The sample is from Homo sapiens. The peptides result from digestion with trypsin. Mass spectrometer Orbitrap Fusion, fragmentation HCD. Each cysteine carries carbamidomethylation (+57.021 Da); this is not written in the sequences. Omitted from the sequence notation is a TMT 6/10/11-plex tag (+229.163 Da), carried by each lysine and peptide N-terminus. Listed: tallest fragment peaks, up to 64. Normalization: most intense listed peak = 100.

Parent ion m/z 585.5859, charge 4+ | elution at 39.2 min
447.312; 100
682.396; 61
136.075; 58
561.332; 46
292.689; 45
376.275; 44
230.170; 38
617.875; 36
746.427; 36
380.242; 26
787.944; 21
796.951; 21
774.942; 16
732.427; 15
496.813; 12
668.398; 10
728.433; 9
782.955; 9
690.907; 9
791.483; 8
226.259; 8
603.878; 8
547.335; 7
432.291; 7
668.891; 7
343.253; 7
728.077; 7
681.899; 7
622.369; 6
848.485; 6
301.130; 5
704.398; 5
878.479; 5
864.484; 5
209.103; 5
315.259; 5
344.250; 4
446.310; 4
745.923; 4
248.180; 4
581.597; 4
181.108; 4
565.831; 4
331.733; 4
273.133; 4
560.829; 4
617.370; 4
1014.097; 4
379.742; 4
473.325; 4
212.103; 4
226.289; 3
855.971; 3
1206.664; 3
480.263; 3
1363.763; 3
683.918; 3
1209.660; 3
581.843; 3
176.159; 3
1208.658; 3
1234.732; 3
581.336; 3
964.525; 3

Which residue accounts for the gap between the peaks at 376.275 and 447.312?
It works out to 71.037, which fits alanine (A) (residue mass 71.037).

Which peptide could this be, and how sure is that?
LYKEELEQTYHAK
Assignment confidence: 99%

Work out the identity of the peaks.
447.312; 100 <y2>
682.396; 61 <b7^2+>
136.075; 58 <imm Y>
561.332; 46 <b5^2+>
292.689; 45 <y3^2+>
376.275; 44 <y1>
230.170; 38 <cleaved tag>
617.875; 36 <b6^2+>
746.427; 36 <b8^2+>
380.242; 26 <?>
787.944; 21 <b9-H2O^2+>
796.951; 21 <b9^2+>
774.942; 16 <?>
732.427; 15 <?>
496.813; 12 <b4^2+>
668.398; 10 <?>
728.433; 9 <?>
782.955; 9 <?>
690.907; 9 <?>
791.483; 8 <?>
226.259; 8 <?>
603.878; 8 <?>
547.335; 7 <?>
432.291; 7 <b3^2+>
668.891; 7 <?>
343.253; 7 <b1>
728.077; 7 <?>
681.899; 7 <?>
622.369; 6 <?>
848.485; 6 <y5>
301.130; 5 <int YH>
704.398; 5 <?>
878.479; 5 <b10^2+>
864.484; 5 <?>
209.103; 5 <int HA>
315.259; 5 <a1>
344.250; 4 <?>
446.310; 4 <?>
745.923; 4 <?>
248.180; 4 <?>
581.597; 4 <?>
181.108; 4 <int HA-CO>
565.831; 4 <?>
331.733; 4 <?>
273.133; 4 <int YH-CO>
560.829; 4 <?>
617.370; 4 <?>
1014.097; 4 <?>
379.742; 4 <?>
473.325; 4 <?>
212.103; 4 <?>
226.289; 3 <?>
855.971; 3 <?>
1206.664; 3 <?>
480.263; 3 <y6-NH3^2+>
1363.763; 3 <?>
683.918; 3 <?>
1209.660; 3 <?>
581.843; 3 <?>
176.159; 3 <?>
1208.658; 3 <?>
1234.732; 3 <b6>
581.336; 3 <precursor-NH3^4+>
964.525; 3 <?>